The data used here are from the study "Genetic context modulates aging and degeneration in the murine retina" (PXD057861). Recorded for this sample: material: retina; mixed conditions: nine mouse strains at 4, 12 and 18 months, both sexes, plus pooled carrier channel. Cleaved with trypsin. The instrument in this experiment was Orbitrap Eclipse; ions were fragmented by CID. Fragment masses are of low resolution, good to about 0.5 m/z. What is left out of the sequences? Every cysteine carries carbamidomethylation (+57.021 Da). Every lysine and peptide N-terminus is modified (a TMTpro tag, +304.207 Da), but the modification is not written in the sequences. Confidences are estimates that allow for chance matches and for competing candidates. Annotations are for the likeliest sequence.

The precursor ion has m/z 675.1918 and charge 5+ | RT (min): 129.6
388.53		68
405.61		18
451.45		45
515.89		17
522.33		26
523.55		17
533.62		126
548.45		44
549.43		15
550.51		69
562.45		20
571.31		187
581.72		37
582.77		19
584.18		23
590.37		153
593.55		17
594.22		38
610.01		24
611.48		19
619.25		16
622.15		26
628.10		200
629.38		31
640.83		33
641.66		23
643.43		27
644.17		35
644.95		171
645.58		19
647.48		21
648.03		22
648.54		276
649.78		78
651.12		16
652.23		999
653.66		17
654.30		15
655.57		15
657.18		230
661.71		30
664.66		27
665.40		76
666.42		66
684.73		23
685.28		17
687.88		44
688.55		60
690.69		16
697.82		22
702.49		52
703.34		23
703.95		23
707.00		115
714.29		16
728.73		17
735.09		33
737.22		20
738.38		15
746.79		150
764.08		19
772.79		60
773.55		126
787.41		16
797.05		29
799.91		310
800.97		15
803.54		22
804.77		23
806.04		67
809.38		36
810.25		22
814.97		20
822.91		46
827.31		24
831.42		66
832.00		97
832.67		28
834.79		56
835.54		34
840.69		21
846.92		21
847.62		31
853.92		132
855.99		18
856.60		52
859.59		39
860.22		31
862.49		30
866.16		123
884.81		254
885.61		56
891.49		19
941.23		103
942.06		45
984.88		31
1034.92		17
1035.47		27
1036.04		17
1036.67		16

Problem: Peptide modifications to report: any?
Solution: No modification to report.

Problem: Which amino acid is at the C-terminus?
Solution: It is valine (V).

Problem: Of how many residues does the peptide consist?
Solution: The peptide is 25 residues long.

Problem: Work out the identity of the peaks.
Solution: [(550.51, "y2 +KV"), (665.40, "y3 +D"), (835.54, "y5 +GL"), (652.23, "y9++"), (746.79, "y11++ +ST"), (799.91, "b11++"), (884.81, "b13++ +LG"), (941.23, "b14++ +I")]

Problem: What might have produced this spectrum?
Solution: VIQELRPTLNELGISTPEELGLDKV (almost certain, 99%)

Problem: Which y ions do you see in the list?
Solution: y2, y3, y5, y9 and y11.

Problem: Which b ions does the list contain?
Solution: b11, b13 and b14.

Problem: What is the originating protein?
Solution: Cytochrome c oxidase subunit 5A, mitochondrial (Cox5a, P12787), residues 122 to 146.